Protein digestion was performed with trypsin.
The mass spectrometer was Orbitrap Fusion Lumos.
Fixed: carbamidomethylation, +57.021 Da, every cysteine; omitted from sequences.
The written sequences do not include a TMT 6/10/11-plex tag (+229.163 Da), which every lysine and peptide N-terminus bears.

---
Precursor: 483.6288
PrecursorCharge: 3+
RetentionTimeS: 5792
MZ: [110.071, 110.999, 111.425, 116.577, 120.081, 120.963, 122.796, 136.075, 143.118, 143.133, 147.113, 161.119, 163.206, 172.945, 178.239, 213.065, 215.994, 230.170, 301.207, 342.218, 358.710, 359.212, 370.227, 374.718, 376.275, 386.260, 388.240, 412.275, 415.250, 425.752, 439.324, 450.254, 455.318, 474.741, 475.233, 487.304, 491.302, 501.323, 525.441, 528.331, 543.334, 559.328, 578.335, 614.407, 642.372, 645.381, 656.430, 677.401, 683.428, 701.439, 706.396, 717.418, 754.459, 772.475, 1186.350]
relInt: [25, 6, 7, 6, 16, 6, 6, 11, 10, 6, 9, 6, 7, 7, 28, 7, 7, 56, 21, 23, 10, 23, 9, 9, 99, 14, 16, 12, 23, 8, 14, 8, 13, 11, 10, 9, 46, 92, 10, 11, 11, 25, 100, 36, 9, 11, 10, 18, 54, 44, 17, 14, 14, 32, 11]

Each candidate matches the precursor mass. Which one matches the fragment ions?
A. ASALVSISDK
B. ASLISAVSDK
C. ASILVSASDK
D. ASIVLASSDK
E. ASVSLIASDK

ASLISAVSDK, candidate B.

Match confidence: 0.99
Assignments: cleaved tag (230.170) | b1 (301.207) | b2-H2O (370.227) | y1 (376.275) | b2 (388.240) | y2 (491.302) | b3 (501.323) | y3 (578.335) | b4 (614.407) | y4 (677.401) | b5-H2O (683.428) | b5 (701.439) | b6-H2O (754.459) | b6 (772.475)